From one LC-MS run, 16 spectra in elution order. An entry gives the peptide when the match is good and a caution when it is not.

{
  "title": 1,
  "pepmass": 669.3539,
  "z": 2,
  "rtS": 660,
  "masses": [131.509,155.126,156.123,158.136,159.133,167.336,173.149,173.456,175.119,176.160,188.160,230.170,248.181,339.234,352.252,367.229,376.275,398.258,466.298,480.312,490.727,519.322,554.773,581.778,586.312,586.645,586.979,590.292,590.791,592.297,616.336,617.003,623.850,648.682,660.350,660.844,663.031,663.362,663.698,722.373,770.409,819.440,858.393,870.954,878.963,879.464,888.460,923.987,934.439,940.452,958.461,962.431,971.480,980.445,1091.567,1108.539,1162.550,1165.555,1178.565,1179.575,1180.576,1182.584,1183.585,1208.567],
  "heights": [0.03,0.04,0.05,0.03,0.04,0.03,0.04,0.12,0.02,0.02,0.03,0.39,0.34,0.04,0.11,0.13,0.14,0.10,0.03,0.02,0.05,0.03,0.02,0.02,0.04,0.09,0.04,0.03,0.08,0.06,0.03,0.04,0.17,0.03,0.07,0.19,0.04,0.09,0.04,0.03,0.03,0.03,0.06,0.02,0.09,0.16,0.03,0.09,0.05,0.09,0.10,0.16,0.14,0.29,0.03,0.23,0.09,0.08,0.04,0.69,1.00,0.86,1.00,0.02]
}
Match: unassigned

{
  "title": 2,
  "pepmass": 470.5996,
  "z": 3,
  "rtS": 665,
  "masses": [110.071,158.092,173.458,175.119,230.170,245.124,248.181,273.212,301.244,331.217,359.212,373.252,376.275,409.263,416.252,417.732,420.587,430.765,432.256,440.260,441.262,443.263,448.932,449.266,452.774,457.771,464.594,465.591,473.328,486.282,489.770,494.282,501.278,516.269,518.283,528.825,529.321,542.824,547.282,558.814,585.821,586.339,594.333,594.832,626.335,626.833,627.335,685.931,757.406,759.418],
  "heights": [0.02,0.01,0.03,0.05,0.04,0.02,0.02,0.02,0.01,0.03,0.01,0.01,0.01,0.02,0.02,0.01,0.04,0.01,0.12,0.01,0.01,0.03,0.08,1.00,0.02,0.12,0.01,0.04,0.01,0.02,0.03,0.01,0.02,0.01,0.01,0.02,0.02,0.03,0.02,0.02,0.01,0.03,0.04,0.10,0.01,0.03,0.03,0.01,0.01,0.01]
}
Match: (+229.16)-EM(+15.99)K(+229.16)N(+0.98)GLSR
Match probability: 90%
Intensity explained: 59%
Bonds covered: 6 of 7
Taxon: Homo sapiens
Ions assigned: 158.092: y1-NH3; 175.119: y1; 230.170: tag ion; 245.124: y2-NH3; 331.217: a1; 359.212: b1; 432.256: y4; 449.266: parent-CH4SO+++; 452.774: y6++; 464.594: parent-H2O+++; 489.770: b4++; 518.283: b5++; 547.282: y5

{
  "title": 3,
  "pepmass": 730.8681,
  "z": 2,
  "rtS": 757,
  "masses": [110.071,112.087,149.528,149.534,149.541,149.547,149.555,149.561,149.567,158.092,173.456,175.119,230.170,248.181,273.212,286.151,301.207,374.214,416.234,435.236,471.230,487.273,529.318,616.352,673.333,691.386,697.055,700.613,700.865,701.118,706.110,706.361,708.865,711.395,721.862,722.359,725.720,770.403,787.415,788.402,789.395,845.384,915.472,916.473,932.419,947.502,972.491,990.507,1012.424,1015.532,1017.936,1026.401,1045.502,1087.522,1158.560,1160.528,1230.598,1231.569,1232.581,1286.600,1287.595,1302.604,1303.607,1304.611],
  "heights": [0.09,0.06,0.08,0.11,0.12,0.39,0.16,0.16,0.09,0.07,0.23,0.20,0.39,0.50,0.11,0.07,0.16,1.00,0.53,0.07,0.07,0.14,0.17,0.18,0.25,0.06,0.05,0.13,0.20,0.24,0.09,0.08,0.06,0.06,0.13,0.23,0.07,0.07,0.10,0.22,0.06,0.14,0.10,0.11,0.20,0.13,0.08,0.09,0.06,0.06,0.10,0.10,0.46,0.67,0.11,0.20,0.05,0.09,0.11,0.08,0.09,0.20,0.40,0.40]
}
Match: (+229.16)-ADLSGNQGN(+0.98)AAGR
Match probability: 98%
Intensity explained: 49%
Bonds covered: 10 of 12
Taxon: Homo sapiens
Ions assigned: 112.087: immonium R-NH3; 158.092: y1-NH3; 175.119: y1; 230.170: tag ion; 273.212: a1; 286.151: y3-NH3; 301.207: b1; 374.214: y4; 416.234: b2; 529.318: b3; 616.352: b4; 721.862: parent-H2O++; 722.359: parent-NH3++; 787.415: b6; 845.384: y9; 915.472: b7; 916.473: b7 isotope; 932.419: y10; 972.491: b8; 1045.502: y11; 1087.522: b9; 1158.560: b10; 1160.528: y12

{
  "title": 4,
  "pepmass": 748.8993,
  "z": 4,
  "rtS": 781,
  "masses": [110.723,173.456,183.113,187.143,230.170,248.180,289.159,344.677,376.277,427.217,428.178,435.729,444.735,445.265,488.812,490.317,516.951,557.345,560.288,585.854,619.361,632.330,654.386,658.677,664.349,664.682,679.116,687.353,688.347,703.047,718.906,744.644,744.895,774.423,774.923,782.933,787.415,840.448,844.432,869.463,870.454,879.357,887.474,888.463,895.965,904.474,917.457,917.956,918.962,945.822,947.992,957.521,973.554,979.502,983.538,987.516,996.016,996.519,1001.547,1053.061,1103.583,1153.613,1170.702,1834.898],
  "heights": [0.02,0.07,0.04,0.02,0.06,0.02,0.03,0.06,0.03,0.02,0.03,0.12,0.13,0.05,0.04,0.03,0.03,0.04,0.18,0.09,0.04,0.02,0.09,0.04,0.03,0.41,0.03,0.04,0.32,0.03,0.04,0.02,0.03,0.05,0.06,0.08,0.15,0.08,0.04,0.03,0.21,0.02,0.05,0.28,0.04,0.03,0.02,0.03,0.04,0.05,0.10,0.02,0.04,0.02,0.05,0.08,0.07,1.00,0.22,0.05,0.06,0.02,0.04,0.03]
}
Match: (+229.16)-SQN(+0.98)QVTIPSQDQEHGHK(+229.16)ENK(+229.16)
Match probability: 98%
Intensity explained: 78%
Bonds covered: 18 of 19
Taxon: Homo sapiens
Ions assigned: 230.170: tag ion; 376.277: y1; 428.178: int. PSQD; 445.265: b2; 488.812: y4++; 490.317: y2; 557.345: y5++; 560.288: b3; 585.854: y6++; 619.361: y3; 632.330: y12+++; 654.386: y7++; 664.682: y13+++; 688.347: b4; 718.906: y8++; 744.644: parent-NH3++++; 744.895: parent-NH3++++ isotope; 774.423: y9-NH3++; 774.923: y9-NH3++ isotope; 782.933: y9++; 787.415: b5; 840.448: y10++; 870.454: b6-H2O; 888.463: b6; 895.965: y11-NH3++; 904.474: y11++; 947.992: y12++; 973.554: a7; 983.538: b7-H2O; 987.516: y13-H2O++; 996.519: y13++; 1001.547: b7; 1053.061: y14++; 1103.583: y15++; 1170.702: y6

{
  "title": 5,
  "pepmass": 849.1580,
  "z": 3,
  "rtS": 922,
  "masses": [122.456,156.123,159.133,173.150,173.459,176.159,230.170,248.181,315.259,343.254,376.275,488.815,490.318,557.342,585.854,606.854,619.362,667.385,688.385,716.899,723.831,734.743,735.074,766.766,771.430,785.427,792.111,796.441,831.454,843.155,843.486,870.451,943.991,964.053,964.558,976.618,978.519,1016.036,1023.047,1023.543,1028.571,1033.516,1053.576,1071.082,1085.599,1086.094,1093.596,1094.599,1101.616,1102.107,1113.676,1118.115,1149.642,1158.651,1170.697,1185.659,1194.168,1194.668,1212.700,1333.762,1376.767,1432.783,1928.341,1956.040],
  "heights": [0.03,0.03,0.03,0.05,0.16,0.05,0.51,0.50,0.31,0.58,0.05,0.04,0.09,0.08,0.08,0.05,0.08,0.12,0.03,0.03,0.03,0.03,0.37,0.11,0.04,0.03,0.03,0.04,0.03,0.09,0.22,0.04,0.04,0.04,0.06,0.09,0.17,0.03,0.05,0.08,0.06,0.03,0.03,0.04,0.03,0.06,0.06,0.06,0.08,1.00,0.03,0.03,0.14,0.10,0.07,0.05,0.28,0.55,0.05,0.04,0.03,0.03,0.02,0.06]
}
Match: (+229.16)-N(+0.98)M(+15.99)QK(+229.16)EAIAAHK(+229.16)ENK(+229.16)
Match probability: 40%
Runners-up: (+229.16)-NM(+15.99)Q(+0.98)K(+229.16)EAIAAHK(+229.16)ENK(+229.16) [25%]
Ions assigned, assuming the first: 230.170: tag ion; 376.275: y1; 488.815: y4++; 490.318: y2; 557.342: y5++; 619.362: y3; 716.899: b9++; 785.427: b10++; 843.155: parent-H2O+++; 843.486: parent-NH3+++; 964.053: b11++; 964.558: b11++ isotope; 976.618: y4; 1028.571: b12++; 1085.599: b13++; 1086.094: b13++ isotope; 1113.676: y5; 1432.783: b9

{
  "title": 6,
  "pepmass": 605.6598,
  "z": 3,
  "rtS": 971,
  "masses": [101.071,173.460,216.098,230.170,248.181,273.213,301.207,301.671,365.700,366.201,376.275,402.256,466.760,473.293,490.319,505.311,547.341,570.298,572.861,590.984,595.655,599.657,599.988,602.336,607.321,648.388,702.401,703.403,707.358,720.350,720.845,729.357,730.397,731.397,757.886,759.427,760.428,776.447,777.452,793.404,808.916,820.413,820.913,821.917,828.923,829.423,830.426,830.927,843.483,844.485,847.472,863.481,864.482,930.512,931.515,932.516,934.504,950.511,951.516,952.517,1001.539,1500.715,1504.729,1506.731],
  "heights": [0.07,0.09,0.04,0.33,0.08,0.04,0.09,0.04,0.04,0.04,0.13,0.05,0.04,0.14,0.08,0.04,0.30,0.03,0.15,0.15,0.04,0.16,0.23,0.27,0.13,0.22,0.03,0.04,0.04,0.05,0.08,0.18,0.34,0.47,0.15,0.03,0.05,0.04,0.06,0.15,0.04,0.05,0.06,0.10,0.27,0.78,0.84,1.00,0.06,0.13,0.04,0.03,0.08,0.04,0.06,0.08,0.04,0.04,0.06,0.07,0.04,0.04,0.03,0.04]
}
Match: none found

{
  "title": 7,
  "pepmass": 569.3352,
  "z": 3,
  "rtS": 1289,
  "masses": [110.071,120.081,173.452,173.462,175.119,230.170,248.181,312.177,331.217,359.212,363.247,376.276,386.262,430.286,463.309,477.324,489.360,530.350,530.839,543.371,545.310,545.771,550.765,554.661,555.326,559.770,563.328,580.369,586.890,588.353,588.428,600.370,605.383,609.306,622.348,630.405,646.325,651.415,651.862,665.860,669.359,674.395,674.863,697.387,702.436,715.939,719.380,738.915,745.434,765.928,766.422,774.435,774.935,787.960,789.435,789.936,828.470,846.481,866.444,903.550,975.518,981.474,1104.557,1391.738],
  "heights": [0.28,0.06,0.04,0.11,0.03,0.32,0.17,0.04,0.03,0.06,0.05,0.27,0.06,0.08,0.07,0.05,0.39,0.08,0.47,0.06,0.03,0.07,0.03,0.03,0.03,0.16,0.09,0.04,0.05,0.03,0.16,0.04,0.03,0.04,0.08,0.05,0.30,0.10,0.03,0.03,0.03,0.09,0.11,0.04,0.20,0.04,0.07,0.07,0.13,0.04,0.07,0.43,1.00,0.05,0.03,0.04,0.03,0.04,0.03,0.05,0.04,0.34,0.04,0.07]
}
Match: no confident match

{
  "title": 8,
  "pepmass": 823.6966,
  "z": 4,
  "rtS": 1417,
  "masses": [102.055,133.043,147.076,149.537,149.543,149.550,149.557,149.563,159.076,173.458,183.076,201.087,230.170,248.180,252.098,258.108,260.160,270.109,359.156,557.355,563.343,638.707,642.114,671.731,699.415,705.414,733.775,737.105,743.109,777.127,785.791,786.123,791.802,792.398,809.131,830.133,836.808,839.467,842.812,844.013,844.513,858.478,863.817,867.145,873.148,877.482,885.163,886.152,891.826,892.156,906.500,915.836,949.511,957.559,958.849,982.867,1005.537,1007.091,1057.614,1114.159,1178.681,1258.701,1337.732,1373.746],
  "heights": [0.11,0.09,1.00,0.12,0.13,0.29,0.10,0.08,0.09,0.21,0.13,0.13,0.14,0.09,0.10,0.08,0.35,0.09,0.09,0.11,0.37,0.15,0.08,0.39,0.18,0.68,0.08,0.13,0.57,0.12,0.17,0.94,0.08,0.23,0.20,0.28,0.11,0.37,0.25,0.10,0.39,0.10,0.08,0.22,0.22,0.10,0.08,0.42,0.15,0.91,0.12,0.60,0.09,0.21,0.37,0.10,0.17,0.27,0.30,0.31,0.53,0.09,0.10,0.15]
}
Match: (+229.16)-K(+229.16)VEGQLGC(+57.02)K(+229.16)PEVTIEC(+57.02)TGAEASIQ
Match probability: 99%
Intensity explained: 67%
Bonds covered: 14 of 23
Taxon: Homo sapiens
Ions assigned: 102.055: immonium E; 133.043: immonium C(cam); 147.076: y1; 159.076: int. TG; 183.076: int. AE-H2O; 201.087: int. AE; 230.170: tag ion; 258.108: int. GAE; 260.160: y2; 359.156: int. TGAE; 557.355: b6++; 563.343: b9+++; 638.707: b11+++; 671.731: b12+++; 705.414: b13+++; 743.109: b14+++; 786.123: b15+++; 839.467: b16+++; 844.513: b9++; 873.148: b17+++; 892.156: b18+++; 915.836: b19+++; 957.559: b11++; 958.849: b20+++; 1007.091: b12++; 1057.614: b13++; 1114.159: b14++; 1178.681: b15++; 1258.701: b16++; 1337.732: b18++

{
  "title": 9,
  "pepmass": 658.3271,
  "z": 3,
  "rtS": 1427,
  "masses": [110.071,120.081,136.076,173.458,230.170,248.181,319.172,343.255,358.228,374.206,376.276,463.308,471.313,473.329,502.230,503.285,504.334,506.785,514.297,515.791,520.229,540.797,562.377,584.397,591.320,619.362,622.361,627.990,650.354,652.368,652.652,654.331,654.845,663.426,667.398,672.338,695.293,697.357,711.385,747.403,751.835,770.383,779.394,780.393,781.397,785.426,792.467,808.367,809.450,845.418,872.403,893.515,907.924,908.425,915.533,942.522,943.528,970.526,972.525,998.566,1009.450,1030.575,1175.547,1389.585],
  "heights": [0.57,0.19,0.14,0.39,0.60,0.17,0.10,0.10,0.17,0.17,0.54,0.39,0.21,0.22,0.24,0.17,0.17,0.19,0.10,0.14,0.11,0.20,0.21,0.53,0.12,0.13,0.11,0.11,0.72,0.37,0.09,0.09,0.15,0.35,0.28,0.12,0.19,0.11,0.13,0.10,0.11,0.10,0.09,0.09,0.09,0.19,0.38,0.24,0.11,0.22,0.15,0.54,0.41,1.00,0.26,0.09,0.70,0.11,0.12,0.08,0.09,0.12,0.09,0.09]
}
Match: unknown

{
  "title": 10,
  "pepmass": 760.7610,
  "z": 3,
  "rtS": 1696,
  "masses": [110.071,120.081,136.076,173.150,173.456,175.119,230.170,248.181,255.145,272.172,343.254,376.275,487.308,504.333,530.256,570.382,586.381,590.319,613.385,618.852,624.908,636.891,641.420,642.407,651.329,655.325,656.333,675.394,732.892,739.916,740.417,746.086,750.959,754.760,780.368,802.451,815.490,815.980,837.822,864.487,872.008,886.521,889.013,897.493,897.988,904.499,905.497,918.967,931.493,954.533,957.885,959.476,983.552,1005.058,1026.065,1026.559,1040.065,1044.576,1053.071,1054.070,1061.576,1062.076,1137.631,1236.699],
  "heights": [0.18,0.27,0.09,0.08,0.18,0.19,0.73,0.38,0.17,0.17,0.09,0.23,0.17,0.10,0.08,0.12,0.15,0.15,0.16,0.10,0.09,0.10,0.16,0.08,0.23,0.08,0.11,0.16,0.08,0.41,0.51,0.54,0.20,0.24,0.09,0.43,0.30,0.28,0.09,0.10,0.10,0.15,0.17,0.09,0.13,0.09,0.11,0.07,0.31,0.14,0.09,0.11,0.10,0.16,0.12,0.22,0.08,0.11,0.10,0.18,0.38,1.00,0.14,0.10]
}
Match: K(+229.16)EVTDEIVK(+229.16)EFMTPR
Match probability: 95%
Intensity explained: 47%
Bonds covered: 12 of 14
Taxon: Homo sapiens
Ions assigned: 120.081: immonium F; 175.119: y1; 230.170: tag ion; 255.145: y2-NH3; 272.172: y2; 487.308: b2; 586.381: b3; 618.852: y8++; 651.329: y5; 675.394: y9++; 739.916: y10++; 740.417: y10++ isotope; 750.959: b9++; 754.760: parent-H2O+++; 780.368: y6; 802.451: b5; 889.013: b11++; 897.493: y13++; 897.988: y13++ isotope; 931.493: b6; 954.533: b12++; 1005.058: b13++; 1026.559: b7-H2O; 1044.576: b7; 1137.631: y7; 1236.699: y8

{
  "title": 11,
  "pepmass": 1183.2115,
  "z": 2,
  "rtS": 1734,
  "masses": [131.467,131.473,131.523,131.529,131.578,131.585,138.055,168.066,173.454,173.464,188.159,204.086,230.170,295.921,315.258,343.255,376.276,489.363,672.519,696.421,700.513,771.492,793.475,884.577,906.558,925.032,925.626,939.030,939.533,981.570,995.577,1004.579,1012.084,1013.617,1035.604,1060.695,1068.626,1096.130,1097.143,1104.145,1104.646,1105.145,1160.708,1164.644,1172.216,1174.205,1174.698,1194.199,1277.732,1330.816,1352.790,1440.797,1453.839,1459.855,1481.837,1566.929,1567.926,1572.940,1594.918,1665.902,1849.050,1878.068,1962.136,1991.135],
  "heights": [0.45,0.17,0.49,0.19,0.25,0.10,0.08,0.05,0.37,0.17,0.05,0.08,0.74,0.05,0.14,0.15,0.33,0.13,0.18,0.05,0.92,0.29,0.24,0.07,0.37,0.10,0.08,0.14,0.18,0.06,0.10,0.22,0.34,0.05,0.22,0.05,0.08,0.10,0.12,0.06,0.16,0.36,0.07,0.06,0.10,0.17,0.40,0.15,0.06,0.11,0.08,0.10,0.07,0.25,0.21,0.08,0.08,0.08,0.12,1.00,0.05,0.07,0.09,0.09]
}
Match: (+229.16)-LK(+229.16)PQYLEELPGQLK(+229.16) with a sodium ion in place of a proton (+21.982 Da) (unlocalised)
Match probability: 90%
Taxon: Homo sapiens
Ions assigned: 230.170: tag ion; 315.258: a1; 343.255: b1; 376.276: y1; 489.363: y2; 672.519: a2; 700.513: b2; 771.492: y5; 884.577: y6; 925.626: b4; 939.030: b12++; 939.533: b12++ isotope; 995.577: b13++; 1012.084: y13++; 1035.604: y7; 1164.644: y8; 1174.205: parent-H2O++; 1174.698: parent-NH3++; 1277.732: y9; 1330.816: b7; 1440.797: y10; 1453.839: a8; 1481.837: b8; 1566.929: a9; 1567.926: a9 isotope; 1594.918: b9; 1665.902: y12

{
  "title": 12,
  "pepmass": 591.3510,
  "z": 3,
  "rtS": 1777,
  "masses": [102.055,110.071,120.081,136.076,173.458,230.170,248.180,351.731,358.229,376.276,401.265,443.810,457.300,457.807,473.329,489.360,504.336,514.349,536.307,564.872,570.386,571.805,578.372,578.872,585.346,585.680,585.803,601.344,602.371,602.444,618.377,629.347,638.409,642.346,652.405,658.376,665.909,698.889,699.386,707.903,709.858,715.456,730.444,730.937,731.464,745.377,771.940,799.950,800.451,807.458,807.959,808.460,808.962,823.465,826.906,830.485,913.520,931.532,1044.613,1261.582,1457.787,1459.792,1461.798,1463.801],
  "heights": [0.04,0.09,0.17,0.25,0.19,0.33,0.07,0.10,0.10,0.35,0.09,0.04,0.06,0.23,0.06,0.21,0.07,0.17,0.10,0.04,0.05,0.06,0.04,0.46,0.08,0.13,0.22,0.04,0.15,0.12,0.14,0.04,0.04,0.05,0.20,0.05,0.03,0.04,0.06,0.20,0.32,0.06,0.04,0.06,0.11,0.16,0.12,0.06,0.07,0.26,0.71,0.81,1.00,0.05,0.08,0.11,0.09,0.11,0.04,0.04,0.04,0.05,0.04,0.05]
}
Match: (+229.16)-QVIQSAYEIIK(+229.16), carrying a sodium ion in place of a proton (+21.982 Da) at an undetermined site
Match probability: 90%
Taxon: Homo sapiens
Ions assigned: 136.076: immonium Y; 230.170: tag ion; 358.229: b1; 376.276: y1; 457.300: b2; 489.360: y2; 570.386: b3; 585.346: parent-H2O+++; 585.680: parent-NH3+++; 602.444: y3; 658.376: y9++; 707.903: y10++

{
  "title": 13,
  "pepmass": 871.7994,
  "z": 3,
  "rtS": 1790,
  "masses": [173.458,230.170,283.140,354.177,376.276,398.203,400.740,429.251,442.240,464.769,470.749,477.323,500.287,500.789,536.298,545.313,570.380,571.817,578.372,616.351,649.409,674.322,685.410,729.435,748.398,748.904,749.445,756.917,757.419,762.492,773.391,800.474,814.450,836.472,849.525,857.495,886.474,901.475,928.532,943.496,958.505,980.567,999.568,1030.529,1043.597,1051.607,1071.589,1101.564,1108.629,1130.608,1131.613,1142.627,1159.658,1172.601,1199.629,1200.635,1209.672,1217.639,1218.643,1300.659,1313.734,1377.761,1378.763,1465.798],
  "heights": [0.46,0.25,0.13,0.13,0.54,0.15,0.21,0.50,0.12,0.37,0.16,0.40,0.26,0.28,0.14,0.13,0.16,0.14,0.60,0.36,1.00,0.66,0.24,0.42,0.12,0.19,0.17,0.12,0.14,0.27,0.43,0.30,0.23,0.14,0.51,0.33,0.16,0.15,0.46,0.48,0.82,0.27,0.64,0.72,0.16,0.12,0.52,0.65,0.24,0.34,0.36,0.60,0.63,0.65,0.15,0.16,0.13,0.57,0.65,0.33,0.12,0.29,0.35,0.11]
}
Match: (+229.16)-TDVAIAGAAMSP(+15.99)ATGAMSIATTK(+229.16) via the M+3 peak
Match probability: 85%
Intensity explained: 42%
Bonds covered: 19 of 22
Taxon: Homo sapiens
Ions assigned: 230.170: tag ion; 376.276: y1; 477.323: y2; 545.313: b3; 578.372: y3; 616.351: b4; 649.409: y4; 729.435: b5; 762.492: y5; 800.474: b6; 849.525: y6; 857.495: b7; 928.532: b8; 980.567: y7; 999.568: b9; 1051.607: y8; 1108.629: y9; 1130.608: b10; 1131.613: b10 isotope; 1199.629: b11-H2O; 1200.635: b11-H2O isotope; 1209.672: y10; 1217.639: b11; 1218.643: b11 isotope

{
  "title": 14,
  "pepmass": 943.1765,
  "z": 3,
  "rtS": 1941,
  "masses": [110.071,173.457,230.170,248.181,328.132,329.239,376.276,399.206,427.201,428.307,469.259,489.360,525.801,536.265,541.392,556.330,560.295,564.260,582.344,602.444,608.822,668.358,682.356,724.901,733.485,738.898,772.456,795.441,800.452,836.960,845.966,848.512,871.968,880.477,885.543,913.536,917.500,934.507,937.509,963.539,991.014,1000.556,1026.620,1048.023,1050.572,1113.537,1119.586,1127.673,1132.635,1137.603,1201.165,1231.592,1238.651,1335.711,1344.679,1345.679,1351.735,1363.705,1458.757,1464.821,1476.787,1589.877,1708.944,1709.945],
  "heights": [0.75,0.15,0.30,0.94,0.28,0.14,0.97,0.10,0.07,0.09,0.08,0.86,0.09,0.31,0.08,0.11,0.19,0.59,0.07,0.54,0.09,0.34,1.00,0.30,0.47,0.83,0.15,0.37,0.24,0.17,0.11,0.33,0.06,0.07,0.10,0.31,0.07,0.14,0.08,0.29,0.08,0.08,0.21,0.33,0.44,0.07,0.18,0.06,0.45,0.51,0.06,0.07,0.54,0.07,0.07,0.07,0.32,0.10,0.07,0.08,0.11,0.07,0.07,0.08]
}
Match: (+229.16)-C(+57.02)IAVHPTQ(-17.03)PFILTSSDDMLIK(+229.16)
Match probability: 65%
Ions assigned: 110.071: immonium H; 230.170: tag ion; 376.276: y1; 489.360: y2; 560.295: b8++; 602.444: y3; 608.822: b9++; 682.356: b10++; 733.485: y4; 738.898: b11++; 795.441: b12++; 836.960: b13-H2O++; 845.966: b13++; 848.512: y5; 880.477: b14-H2O++; 937.509: parent-NH3+++; 963.539: y6; 1048.023: b17++; 1050.572: y7; 1113.537: b18++; 1119.586: b8; 1137.603: y8; 1238.651: y9; 1335.711: a10; 1351.735: y10; 1363.705: b10; 1464.821: y11; 1476.787: b11; 1589.877: b12; 1708.944: y13; 1709.945: y13 isotope

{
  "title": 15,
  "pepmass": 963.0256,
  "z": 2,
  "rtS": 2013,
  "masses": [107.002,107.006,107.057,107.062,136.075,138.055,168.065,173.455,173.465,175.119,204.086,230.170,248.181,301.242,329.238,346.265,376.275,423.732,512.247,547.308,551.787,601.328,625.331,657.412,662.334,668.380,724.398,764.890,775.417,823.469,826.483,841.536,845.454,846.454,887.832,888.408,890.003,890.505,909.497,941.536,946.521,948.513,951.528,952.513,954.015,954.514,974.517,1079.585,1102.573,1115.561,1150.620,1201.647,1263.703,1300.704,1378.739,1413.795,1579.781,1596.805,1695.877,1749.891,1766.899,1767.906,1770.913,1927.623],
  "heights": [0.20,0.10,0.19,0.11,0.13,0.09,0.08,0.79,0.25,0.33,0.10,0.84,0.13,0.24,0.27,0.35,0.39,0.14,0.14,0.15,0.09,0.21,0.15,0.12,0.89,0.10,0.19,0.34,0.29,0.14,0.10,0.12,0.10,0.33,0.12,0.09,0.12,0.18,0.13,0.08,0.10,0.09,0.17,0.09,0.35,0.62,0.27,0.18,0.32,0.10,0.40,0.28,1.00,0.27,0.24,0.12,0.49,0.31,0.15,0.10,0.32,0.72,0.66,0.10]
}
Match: (+229.16)-VW(+31.99)DLAQQVVLSSYR
Match probability: 90%
Intensity explained: 56%
Bonds covered: 11 of 13
Taxon: Homo sapiens
Ions assigned: 136.075: immonium Y; 175.119: y1; 230.170: tag ion; 301.242: a1; 329.238: b1; 512.247: y4; 547.308: b2; 625.331: y5; 662.334: b3; 724.398: y6; 775.417: b4; 823.469: y7; 846.454: b5; 946.521: a6; 951.528: y8; 954.015: parent-H2O++; 954.514: parent-NH3++; 974.517: b6; 1079.585: y9; 1102.573: b7; 1150.620: y10; 1201.647: b8; 1263.703: y11; 1300.704: b9; 1378.739: y12; 1413.795: b10; 1579.781: y13-NH3; 1596.805: y13

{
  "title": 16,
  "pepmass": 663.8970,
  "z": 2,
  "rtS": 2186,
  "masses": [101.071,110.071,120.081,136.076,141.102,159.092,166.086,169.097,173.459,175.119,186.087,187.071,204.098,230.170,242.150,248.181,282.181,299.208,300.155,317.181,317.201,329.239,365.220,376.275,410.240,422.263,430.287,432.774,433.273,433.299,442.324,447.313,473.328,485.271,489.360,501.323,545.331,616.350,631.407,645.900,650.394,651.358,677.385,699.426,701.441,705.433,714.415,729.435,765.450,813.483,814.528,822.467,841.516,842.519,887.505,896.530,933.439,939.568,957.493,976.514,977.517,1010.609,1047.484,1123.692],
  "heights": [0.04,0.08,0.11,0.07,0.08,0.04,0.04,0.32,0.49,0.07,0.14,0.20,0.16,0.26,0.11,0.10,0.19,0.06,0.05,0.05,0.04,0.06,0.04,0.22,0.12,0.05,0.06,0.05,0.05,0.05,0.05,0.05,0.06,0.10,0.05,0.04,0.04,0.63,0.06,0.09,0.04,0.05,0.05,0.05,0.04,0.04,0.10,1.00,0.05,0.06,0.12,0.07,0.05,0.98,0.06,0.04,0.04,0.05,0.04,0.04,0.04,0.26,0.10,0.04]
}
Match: (+229.16)-SIADLLPALQG
Match probability: 99%
Intensity explained: 65%
Bonds covered: 9 of 10
Taxon: Homo sapiens
Ions assigned: 101.071: immonium Q; 141.102: int. PA-CO; 169.097: int. PA; 186.087: y2-H2O; 187.071: y2-NH3; 204.098: y2; 230.170: tag ion; 242.150: int. LQ; 282.181: int. LPA; 300.155: y3-NH3; 317.181: y3; 317.201: b1; 410.240: int. PALQ; 430.287: b2; 473.328: a3; 485.271: y5; 501.323: b3; 616.350: b4; 701.441: a5; 729.435: b5; 814.528: a6; 842.519: b6; 939.568: b7; 1010.609: b8; 1123.692: b9

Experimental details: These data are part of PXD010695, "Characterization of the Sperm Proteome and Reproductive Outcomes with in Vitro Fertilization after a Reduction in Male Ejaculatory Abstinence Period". The biological source of the sample is Homo sapiens. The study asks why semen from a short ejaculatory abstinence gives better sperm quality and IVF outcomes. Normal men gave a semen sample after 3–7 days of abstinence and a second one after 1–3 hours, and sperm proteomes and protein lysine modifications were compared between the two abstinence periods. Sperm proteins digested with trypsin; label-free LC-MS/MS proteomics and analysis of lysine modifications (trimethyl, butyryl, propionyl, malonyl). Sample conditions: material: sperm from semen; clinical group: normal. For digestion, trypsin was used. Spectra were recorded on Orbitrap Fusion using HCD fragmentation.